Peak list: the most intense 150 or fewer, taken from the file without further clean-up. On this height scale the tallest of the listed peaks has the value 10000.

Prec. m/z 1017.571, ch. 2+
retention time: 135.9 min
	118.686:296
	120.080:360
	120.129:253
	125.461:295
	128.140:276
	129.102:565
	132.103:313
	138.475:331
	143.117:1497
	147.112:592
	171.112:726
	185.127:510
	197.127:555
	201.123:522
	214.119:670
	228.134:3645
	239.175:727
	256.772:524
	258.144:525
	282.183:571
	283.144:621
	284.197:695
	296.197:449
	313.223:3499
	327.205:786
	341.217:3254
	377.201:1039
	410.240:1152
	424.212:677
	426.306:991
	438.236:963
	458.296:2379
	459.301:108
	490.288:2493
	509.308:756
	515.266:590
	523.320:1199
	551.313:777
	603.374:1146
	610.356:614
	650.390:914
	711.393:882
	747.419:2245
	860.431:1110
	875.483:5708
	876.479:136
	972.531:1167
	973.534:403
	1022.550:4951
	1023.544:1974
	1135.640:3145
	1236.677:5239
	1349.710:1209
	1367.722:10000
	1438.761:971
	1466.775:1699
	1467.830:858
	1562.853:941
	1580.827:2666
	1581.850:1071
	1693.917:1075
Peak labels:
ion	m/z
immonium F	120.080
y1-H2O+	129.102
a2+	143.117
y1+	147.112
b2+	171.112
internal SI	201.123
internal NV	214.119
b3+	228.134
y2-H2O+	258.144
internal LGI	284.197
a4+	313.223
b4+	341.217
y3+	377.201
y4+	490.288
b6-NH3+	551.313
y5+	603.374
b7-NH3+	650.390
y7+	747.419
y9+	875.483
y9+ M+1	876.479
y10+	1022.550
y11+	1135.640
y12+	1236.677
y13-H2O+	1349.710
y13+	1367.722
y14+	1466.775
y15+	1580.827
y16+	1693.917
Proposed peptide: GLGIINVMTLFGAGSILTEK (prob. 99%)
Modified residues: none
Chemical formula: C92H156N22O27S
Calculated mass: 2033.1231 Da
Bond coverage: 15 of 19
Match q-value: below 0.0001
Protein's organism: Staphylococcus aureus

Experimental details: This one is from Staphylococcus aureus. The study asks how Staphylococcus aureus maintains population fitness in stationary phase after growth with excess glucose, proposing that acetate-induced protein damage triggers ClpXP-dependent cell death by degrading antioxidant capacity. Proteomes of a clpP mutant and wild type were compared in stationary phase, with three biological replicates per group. The digest was prepared with trypsin. These spectra were measured on Orbitrap Fusion Lumos.